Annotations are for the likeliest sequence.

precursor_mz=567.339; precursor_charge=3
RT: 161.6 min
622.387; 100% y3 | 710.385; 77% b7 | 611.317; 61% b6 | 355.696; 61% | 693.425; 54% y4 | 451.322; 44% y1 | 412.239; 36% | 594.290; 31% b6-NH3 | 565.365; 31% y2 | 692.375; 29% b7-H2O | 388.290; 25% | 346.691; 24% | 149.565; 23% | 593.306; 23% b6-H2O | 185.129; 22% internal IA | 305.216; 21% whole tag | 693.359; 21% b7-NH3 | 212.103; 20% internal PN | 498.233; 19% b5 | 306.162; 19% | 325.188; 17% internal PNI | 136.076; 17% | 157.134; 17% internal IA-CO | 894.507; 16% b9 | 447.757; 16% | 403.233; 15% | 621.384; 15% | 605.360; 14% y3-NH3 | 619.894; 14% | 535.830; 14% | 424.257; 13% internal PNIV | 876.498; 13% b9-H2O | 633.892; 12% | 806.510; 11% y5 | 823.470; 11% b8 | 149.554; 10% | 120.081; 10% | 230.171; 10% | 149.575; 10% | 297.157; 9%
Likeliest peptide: QASPNIVIALAGNK[+304.2071], 0.99
PTMs: a TMTpro tag on K14 | Formula: C69[13C]7H131N19[15N]2O22 | Matched intensity: 66% | Backbone bonds with an ion: 9 of 13 | From protein: Ras-related protein Rab-5C (Rab5c, P35278) | Residues: 122-135 | Organism: Mus musculus | Order taken from the database: Q1-N5

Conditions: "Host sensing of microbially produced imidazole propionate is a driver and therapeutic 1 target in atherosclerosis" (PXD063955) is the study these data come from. Biological source: Mus musculus. The protease used was trypsin. Instrument: Orbitrap Fusion (fragmentation by HCD).